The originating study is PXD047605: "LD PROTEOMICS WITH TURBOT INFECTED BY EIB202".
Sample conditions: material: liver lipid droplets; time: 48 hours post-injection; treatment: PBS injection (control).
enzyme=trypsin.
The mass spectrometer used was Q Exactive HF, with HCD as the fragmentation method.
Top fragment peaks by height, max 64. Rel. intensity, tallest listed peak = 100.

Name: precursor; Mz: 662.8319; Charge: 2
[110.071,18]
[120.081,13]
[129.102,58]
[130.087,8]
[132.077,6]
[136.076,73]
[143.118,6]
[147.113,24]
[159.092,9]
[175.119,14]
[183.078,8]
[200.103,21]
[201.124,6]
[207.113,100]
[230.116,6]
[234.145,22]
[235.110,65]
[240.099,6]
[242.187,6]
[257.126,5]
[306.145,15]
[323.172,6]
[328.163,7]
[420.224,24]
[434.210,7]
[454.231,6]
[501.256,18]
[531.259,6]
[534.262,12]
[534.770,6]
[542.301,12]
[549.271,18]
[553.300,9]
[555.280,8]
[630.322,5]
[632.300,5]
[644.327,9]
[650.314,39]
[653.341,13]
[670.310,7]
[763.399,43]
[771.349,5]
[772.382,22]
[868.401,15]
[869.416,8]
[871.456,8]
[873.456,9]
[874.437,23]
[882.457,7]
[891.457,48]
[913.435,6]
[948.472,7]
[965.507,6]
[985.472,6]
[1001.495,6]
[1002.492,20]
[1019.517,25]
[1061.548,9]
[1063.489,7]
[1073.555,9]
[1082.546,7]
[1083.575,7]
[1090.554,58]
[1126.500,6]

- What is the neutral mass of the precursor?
  1323.649 Da = 2 × (m/z − 1.00728).

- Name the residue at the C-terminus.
  Lysine (K).

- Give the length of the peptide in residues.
  The peptide has 11 residues.

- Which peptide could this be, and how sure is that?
  AYAQQLTEWSK
Confidence: 99%

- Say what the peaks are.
  y1-H2O at 129.102, y1-NH3 at 130.087, Y immonium at 136.076, y1 at 147.113, W immonium at 159.092, int(AQ) at 200.103, a2 at 207.113, y2 at 234.145, b2 at 235.110, int(QQ) at 257.126, b3 at 306.145, int(AQQ) at 328.163, y3 at 420.224, y8-H2O++ at 501.256, y4-H2O at 531.259, y4 at 549.271, y5-H2O at 632.300, y5 at 650.314, y6 at 763.399, y7-H2O at 873.456, y7-NH3 at 874.437, y7 at 891.457, y8-NH3 at 1002.492, y8 at 1019.517, y9 at 1090.554

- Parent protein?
  F-BAR domain-containing protein (F2P81_012384, A0A6A4SHI1), residues 87 to 97 (shared; other genes: 2).

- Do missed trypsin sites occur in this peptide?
  Missed sites: 0.

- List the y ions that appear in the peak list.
  y1, y2, y3, y4, y5, y6, y7, y8 and y9.